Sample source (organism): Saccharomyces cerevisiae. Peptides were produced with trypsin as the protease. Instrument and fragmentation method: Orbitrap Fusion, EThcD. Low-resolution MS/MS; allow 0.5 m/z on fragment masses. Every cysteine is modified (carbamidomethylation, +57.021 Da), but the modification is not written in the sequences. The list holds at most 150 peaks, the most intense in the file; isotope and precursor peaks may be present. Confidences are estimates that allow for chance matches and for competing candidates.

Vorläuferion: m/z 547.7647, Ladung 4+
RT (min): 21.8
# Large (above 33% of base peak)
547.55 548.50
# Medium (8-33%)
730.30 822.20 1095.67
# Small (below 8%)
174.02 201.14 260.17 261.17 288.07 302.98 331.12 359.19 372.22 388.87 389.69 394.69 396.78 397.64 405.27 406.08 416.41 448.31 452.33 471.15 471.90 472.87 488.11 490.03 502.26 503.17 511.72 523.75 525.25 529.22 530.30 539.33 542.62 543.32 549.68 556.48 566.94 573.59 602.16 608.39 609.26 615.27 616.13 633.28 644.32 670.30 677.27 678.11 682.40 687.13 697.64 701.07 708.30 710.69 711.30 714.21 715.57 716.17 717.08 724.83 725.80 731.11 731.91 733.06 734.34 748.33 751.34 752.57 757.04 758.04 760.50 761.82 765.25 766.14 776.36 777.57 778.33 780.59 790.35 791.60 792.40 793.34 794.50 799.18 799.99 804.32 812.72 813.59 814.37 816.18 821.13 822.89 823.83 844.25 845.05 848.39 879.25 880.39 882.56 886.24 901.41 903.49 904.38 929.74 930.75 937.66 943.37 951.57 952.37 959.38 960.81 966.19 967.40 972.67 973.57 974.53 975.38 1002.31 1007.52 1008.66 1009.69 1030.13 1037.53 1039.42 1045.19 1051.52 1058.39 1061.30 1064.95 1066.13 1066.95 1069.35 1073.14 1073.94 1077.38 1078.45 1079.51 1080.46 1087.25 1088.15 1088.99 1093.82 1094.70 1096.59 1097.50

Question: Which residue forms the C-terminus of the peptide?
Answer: Residue: lysine (K).

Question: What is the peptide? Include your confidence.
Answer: RNVYHTDAASDNASAPLGSNK
How sure: 0.98

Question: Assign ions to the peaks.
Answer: y(2) at 261.17; y(6) at 615.27; z(5) at 502.26; z(13)^2+ at 608.39; z(19)^2+ at 951.57; z(20)^2+ at 1008.66; c(2) at 288.07; c(20)^2+ at 1030.13

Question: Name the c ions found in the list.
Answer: c2 and c20.

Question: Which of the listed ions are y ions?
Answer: y2 and y6.

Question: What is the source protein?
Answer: Meiotic sister-chromatid recombination protein 3 (MSC3, Q05812), residues 354 to 374.